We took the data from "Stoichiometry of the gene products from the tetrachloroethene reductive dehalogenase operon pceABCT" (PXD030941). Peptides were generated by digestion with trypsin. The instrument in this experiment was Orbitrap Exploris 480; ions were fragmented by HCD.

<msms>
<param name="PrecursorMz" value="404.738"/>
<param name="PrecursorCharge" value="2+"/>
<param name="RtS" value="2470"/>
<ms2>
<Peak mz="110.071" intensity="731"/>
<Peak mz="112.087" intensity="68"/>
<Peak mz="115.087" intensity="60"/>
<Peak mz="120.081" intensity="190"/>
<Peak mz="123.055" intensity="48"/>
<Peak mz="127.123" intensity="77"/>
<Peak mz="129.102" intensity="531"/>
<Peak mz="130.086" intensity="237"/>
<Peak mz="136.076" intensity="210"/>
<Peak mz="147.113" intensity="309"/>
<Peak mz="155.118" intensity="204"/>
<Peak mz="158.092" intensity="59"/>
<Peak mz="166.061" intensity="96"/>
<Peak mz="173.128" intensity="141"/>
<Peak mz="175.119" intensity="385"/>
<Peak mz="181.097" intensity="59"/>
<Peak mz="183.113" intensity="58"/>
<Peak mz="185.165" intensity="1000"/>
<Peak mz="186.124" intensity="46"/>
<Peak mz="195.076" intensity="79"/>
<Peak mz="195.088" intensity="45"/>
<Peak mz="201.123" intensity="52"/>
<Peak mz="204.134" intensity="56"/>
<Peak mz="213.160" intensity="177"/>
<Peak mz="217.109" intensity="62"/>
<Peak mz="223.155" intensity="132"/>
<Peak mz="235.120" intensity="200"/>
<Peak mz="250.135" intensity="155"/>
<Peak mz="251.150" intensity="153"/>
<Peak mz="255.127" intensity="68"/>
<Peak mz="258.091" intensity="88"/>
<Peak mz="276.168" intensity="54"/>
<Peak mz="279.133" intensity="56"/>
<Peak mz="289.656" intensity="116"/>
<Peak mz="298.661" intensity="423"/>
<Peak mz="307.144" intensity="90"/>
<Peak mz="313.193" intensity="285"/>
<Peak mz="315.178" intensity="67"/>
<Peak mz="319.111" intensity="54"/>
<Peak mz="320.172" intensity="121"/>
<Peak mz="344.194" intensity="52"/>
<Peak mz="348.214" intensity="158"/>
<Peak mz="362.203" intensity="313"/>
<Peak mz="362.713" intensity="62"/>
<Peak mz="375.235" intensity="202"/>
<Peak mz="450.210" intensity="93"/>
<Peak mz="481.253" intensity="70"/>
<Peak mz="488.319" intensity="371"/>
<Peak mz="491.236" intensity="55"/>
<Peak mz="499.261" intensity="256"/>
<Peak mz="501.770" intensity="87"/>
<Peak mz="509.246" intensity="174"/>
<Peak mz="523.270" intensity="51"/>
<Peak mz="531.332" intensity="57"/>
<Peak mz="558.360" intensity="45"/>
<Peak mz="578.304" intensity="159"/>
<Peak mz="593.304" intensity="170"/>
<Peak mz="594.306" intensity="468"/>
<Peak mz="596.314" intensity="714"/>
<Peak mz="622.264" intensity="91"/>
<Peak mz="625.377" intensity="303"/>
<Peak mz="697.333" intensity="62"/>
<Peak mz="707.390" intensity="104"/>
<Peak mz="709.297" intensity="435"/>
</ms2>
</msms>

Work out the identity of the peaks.
147.113 -> y1; 204.134 -> y2; 362.203 -> y4; 499.261 -> y5; 250.135 -> y5²⁺; 596.314 -> y6; 298.661 -> y6²⁺; 213.160 -> b2; 129.102 -> y1-H2O; 130.086 -> y1-NH3; 186.124 -> y2-H2O; 344.194 -> y4-H2O; 481.253 -> y5-H2O; 578.304 -> y6-H2O; 289.656 -> y6-H2O²⁺; 185.165 -> a2; 195.088 -> HG internal; 235.120 -> PH internal; 450.210 -> PHGTG internal; 110.071 -> immonium H

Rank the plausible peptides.
VLPHGTGK [firm]

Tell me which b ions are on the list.
b2.

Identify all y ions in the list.
y1, y2, y4, y5 and y6.